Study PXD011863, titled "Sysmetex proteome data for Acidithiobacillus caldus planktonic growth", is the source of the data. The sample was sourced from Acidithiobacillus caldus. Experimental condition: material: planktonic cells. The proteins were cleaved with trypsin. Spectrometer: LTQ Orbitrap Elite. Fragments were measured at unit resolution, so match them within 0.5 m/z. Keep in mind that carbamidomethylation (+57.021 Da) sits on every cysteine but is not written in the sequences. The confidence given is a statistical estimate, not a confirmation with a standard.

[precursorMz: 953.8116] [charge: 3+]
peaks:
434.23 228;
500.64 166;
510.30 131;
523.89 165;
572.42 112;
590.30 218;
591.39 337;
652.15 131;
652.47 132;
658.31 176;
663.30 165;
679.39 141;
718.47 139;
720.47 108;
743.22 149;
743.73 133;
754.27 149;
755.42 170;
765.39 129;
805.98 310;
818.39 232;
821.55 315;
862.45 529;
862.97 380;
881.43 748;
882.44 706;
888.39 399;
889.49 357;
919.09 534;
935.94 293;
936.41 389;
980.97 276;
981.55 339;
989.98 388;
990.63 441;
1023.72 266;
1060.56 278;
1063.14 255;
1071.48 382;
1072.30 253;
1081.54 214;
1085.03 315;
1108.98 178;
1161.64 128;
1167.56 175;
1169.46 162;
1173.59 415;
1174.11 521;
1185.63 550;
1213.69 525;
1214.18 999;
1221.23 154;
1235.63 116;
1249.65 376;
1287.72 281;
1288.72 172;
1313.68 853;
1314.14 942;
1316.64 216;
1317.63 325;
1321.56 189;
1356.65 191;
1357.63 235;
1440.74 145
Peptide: GDLDILNFALN[+0.9840]AEHQAIAAYQVGAESK
How sure: outside chance, 35%
Next best: GDLDILNFALNAEHQ[+0.9840]AIAAYQVGAESK, outside chance, 30%; GDLDILN[+0.9840]FALNAEHQAIAAYQVGAESK, outside chance, 15%
Positional isomers that this scan does not fully resolve.
Fragment matches (best match): y4+ 434.23, y6+ 590.30, y19+++ 658.31, y7+ 718.47, b16++ 862.45, y8+ 881.43, b8+ 888.39, b17++ 919.09, b19-H2O++ 980.97, b19++ 989.98, y10+ 1023.72, b20++ 1071.48, y22++ 1173.59, b23++ 1213.69, y23-H2O++ 1221.23, y24++ 1287.72, b25++ 1314.14, b26++ 1357.63